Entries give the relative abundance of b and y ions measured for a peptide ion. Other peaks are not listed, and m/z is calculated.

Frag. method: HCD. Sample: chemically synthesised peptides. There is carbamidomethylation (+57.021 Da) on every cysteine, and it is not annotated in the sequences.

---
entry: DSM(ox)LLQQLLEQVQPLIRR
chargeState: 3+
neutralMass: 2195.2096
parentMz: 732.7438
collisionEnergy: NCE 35
mz_array: [175.119,203.066,327.724,331.220,350.102,391.753,441.288,463.186,505.317,569.838,576.270,626.380,654.441,682.922,746.952,810.981,867.523,924.065]
intensity_array: [19.0,8.0,10.0,2.0,100.0,3.0,2.0,22.0,10.0,7.0,4.0,11.0,3.0,15.0,21.0,50.0,34.0,3.0]
assignment: ["y1","b2","y5(2+)","y2","b3","y6(2+)","y7(2+)","b4","y8(2+)","y9(2+)","b5","y10(2+)","y5","y11(2+)","y12(2+)","y13(2+)","y14(2+)","y15(2+)"]

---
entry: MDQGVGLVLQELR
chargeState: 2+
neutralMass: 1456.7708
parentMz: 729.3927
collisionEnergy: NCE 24
mz_array: [175.119,247.075,288.203,375.133,417.246,432.155,531.223,545.304,588.245,606.359,658.388,663.872,701.329,757.457,800.397,870.541,913.481,927.562,1026.631,1041.540,1083.652,1170.582,1211.711,1326.738]
intensity_array: [5.0,7.0,6.0,11.0,8.0,13.0,21.0,14.0,3.0,12.0,33.0,2.0,6.0,29.0,7.0,13.0,3.0,100.0,11.0,1.0,23.0,1.0,3.0,1.0]
assignment: ["y1","b2","y2","b3","y3","b4","b5","y4","b6","y11(2+)","y5","y12(2+)","b7","y6","b8","y7","b9","y8","y9","b10","y10","b11","y11","y12"]

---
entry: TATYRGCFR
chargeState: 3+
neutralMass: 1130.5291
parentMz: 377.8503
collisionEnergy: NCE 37
mz_array: [173.092,175.119,322.187,348.174,429.706,480.229,482.218,515.748,539.240,810.356]
intensity_array: [31.0,100.0,12.0,12.0,29.0,49.0,11.0,27.0,95.0,3.0]
assignment: ["b2","y1","y2","y5(2+)","y6(2+)","y7(2+)","y3","y8(2+)","y4","b7"]

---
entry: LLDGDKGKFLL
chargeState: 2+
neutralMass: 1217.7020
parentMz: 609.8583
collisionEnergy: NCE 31
mz_array: [132.102,227.175,245.186,342.202,439.261,487.769,496.774,544.311,553.316,577.371,705.466,820.493,827.462,877.514,974.531,992.541,1087.615,1105.625]
intensity_array: [21.6,62.7,31.4,13.7,35.3,21.6,56.9,29.4,66.7,25.5,21.6,9.8,25.5,35.3,70.6,100.0,13.7,23.5]
assignment: ["y1","b2","y2","b3","y8(2+)","b9(2+)","y9(2+)","b10(2+)","y10(2+)","y5","y6","y7","b8","y8","b9","y9","b10","y10"]

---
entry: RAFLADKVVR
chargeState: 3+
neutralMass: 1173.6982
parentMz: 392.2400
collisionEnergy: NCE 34
mz_array: [175.119,228.146,251.179,274.187,308.692,344.211,373.256,375.214,400.753,474.287,488.298,501.351,559.335,616.378,674.362,687.415,800.499,802.457]
intensity_array: [100.0,11.0,9.0,34.0,8.0,8.0,72.0,63.0,2.0,2.0,56.0,33.0,44.0,34.0,32.0,23.0,2.0,3.0]
assignment: ["y1","b2","y4(2+)","y2","y5(2+)","y6(2+)","y3","b3","y7(2+)","y8(2+)","b4","y4","b5","y5","b6","y6","y7","b7"]

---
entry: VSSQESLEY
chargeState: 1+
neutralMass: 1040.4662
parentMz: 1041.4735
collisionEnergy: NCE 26
mz_array: [187.108,274.140,311.124,402.198,424.208,511.240,531.241,618.273,640.282,731.357,768.341,855.373,860.400,942.405]
intensity_array: [11.8,2.4,10.6,29.4,7.1,7.1,91.7,50.6,17.7,96.5,11.8,10.6,100.0,2.4]
assignment: ["b2","b3","y2","b4","y3","y4","b5","b6","y5","b7","y6","y7","b8","y8"]

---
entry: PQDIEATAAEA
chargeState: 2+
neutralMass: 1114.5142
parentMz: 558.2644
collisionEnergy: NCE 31
mz_array: [219.098,226.119,290.135,341.146,361.172,454.230,462.219,583.272,654.309,755.357,826.394,897.431]
intensity_array: [46.9,37.5,18.8,100.0,3.1,68.8,6.2,75.0,62.5,46.9,71.9,28.1]
assignment: ["y2","b2","y3","b3","y4","b4","y5","b5","b6","b7","b8","b9"]

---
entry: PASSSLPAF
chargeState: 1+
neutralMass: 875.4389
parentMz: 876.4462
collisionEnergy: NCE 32
mz_array: [169.097,256.129,334.176,343.161,430.193,543.277]
intensity_array: [71.6,77.3,100.0,52.3,27.3,65.9]
assignment: ["b2","b3","y3","b4","b5","b6"]

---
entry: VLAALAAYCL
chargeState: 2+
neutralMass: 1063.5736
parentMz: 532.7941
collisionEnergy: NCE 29
mz_array: [132.102,213.160,284.197,292.133,355.234,455.196,468.318,539.355,610.392,773.456]
intensity_array: [59.0,40.0,27.0,100.0,27.0,20.0,11.0,28.0,54.0,13.0]
assignment: ["y1","b2","b3","y2","b4","y3","b5","b6","b7","b8"]